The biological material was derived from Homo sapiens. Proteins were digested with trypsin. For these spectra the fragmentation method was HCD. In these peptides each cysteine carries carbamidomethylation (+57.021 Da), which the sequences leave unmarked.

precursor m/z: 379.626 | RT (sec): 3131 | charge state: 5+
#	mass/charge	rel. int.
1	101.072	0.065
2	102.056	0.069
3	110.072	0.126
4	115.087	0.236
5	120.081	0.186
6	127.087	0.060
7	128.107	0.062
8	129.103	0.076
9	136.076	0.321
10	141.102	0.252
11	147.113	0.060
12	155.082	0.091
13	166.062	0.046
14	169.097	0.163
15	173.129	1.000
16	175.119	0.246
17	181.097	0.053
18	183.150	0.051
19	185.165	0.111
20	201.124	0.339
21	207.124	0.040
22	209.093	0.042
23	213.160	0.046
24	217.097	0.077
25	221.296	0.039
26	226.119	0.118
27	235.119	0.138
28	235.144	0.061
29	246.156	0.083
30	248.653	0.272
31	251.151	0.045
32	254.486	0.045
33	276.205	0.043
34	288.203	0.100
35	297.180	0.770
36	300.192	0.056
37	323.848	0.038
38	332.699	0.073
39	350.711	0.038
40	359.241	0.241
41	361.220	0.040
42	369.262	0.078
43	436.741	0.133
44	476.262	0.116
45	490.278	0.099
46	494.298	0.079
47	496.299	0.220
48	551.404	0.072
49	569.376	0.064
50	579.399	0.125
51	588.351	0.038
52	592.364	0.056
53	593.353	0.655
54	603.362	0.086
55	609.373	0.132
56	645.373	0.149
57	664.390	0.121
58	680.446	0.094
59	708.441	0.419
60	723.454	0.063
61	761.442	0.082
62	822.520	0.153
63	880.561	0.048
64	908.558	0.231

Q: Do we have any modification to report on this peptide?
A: No, there is none to report.

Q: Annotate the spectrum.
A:
mz,ion
175.119,y1
246.156,y2
359.241,y3
496.299,y4
248.653,y4 2+
593.353,y5
297.180,y5 2+
664.390,y6
332.699,y6 2+
761.442,y7
254.486,y7 3+
201.124,b2
300.192,b3
569.376,b5
908.558,b8
436.741,y8-NH3 2+
173.129,a2
880.561,a8
141.102,int PA-CO
169.097,int PA
185.165,int IV-CO
207.124,int PH-CO
213.160,int IV
226.119,int PQ
235.119,int PH
251.151,int HL
369.262,int VIR
101.072,immonium Q
102.056,immonium E
110.072,immonium H

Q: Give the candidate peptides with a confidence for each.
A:
1. SIVIRPLEPQPAPHLAR - near certain

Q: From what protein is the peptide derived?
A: 116 kDa U5 small nuclear ribonucleoprotein component (EFTUD2, Q15029), residues 915 to 931.

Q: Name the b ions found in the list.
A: b2, b3, b5 and b8.

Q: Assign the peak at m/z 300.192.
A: Peak m/z 300.192 -> b3: the first 3 residues (SIV), charge 1+.

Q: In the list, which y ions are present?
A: y1, y2, y3, y4, y5, y6 and y7.